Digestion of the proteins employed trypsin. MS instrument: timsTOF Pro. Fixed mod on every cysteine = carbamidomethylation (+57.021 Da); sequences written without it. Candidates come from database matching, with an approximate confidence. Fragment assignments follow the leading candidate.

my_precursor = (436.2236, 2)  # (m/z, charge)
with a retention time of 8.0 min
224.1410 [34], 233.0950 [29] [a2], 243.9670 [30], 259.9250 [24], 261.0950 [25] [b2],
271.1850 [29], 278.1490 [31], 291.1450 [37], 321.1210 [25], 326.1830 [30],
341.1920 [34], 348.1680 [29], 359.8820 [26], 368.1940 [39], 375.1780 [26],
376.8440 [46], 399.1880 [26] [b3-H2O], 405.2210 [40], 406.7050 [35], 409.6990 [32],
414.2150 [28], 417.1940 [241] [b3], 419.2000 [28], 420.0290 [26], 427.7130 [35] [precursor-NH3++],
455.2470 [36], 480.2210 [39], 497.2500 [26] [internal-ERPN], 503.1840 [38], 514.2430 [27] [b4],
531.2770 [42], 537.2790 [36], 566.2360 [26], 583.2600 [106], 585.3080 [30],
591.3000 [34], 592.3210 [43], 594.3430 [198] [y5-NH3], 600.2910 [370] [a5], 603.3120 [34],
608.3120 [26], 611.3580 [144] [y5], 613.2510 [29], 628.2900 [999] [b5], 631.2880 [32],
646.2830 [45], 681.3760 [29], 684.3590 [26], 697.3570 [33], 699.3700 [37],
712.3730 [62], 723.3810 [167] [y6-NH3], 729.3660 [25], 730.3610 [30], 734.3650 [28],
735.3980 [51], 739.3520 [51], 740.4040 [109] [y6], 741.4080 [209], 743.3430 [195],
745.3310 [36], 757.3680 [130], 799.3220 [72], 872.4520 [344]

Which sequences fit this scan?
MERPNPK (prob. 99%)

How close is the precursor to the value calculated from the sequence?
Using the theoretical m/z of 436.2264, one obtains an error of -6.3 ppm.

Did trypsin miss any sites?
None.

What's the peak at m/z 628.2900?
m/z 628.2900 = b5; the first 5 residues (MERPN), charge 1+.

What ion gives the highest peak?
mz=628.2900; ion=b5; description=the first 5 residues (MERPN), charge 1+